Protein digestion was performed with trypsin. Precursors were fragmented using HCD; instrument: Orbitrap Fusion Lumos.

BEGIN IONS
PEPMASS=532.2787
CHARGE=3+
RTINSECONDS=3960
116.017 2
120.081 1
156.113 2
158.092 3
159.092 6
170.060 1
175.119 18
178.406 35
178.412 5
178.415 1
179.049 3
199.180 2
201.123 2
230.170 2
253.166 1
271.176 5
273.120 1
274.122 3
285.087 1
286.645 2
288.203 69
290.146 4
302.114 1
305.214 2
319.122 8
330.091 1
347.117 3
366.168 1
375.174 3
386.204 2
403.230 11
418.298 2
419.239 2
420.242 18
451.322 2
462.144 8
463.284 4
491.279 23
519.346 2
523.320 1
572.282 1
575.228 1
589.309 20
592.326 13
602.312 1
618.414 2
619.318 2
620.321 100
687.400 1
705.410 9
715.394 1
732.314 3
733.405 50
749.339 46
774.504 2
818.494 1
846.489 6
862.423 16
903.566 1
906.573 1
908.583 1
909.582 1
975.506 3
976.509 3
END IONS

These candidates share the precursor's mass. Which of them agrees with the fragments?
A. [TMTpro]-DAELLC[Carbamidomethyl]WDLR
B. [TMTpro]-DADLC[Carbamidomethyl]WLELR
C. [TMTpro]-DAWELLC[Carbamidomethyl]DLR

[TMTpro]-DAELLC[Carbamidomethyl]WDLR, option A. Count of matched b and y ions: 13 for A, 4 for B and 5 for C.

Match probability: 0.99
Ions assigned: 158.092 y1-NH3, 159.092 imm. W, 175.119 y1, 271.176 y2-NH3, 274.122 internal LC[Carbamidomethyl], 286.645 y4-NH3²⁺, 288.203 y2, 302.114 internal WD, 305.214 cleaved tag, 319.122 internal C[Carbamidomethyl]W-CO, 347.117 internal C[Carbamidomethyl]W, 366.168 y5-H2O²⁺, 375.174 y5²⁺, 386.204 y3-NH3, 403.230 y3, 420.242 b1, 462.144 internal C[Carbamidomethyl]WD, 463.284 a2, 491.279 b2, 572.282 y4-NH3, 575.228 internal LC[Carbamidomethyl]WD, 589.309 y4, 592.326 a3, 602.312 b3-H2O, 620.321 b3, 705.410 a4, 715.394 b4-H2O, 732.314 y5-NH3, 733.405 b4, 749.339 y5, 818.494 a5, 846.489 b5, 862.423 y6, 975.506 y7, 976.509 y7 isotope